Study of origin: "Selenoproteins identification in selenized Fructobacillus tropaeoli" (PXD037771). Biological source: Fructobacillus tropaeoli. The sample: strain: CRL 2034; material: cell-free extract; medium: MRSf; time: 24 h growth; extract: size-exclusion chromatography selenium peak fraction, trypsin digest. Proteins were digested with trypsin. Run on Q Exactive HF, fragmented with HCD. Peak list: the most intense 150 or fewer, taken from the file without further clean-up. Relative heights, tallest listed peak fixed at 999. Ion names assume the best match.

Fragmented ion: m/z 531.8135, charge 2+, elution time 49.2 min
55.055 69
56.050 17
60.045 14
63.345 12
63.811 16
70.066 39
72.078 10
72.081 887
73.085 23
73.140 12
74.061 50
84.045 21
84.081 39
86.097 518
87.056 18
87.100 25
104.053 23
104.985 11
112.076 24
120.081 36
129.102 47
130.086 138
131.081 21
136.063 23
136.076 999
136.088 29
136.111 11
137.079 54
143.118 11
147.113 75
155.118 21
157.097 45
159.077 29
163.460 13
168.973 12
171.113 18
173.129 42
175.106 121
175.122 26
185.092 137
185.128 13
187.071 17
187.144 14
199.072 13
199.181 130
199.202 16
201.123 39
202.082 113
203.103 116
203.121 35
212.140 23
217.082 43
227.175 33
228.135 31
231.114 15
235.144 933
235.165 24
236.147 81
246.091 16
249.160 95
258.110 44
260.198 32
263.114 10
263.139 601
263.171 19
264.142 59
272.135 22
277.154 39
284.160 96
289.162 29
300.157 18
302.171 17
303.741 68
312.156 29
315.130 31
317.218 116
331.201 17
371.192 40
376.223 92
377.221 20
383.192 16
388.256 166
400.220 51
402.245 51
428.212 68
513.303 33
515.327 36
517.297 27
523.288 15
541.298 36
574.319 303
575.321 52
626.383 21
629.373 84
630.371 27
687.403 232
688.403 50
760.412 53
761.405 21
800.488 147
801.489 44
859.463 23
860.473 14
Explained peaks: 136.076: imm(Y), 235.144: a2, 72.081: imm(V), 263.139: b2, 86.097: imm(L/I), 574.319: y6, 687.403: y7, 388.256: y4, 800.488: y8, 130.086: y1-NH3, 199.181: int(LI-CO), 317.218: y3, 249.160: int(YL-CO), 376.223: b3, 236.147: a2 isotope, 147.113: y1, 264.142: b2 isotope, 137.079: imm(Y) isotope, 575.321: y6 isotope, 688.403: y7 isotope, 129.102: y1-H2O, 258.110: int(GEA), 801.489: y8 isotope, 371.192: int(IGEA), 84.081: imm(K-NH3), 277.154: int(YL), 227.175: int(LI), 260.198: y2, 315.130: int(GEAG), 159.077: int(GE-CO), 517.297: y5, 87.100: imm(L/I) isotope, 73.085: imm(V) isotope, 84.045: imm(E-H2O), 171.113: int(IG), 300.157: int(IGE), 187.071: int(GE), 143.118: int(IG-CO)
Matches:
- VYLIGEAGLK [firm]
Mods: none; Elemental formula: C50H83N11O14; Theoretical neutral mass: 1061.6121 Da; Precursor mass error: +0.3 ppm; Intensity explained: 74%; Bond coverage: 8 of 9; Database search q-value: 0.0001; Protein: Acid sugar phosphatase (FTRO_0100020, A0A3F3HGW2); Residues: 91-100; Observed mass: 1061.612 Da; Order not shown by the fragments: V1-Y2
Probable second peptide in the scan: TTVMNLLNR (2+, m/z 531.29): 203.103: b2, 289.162: y2, 302.171: b3, 402.245: y3, 515.327: y4, 629.373: y5, 760.412: y6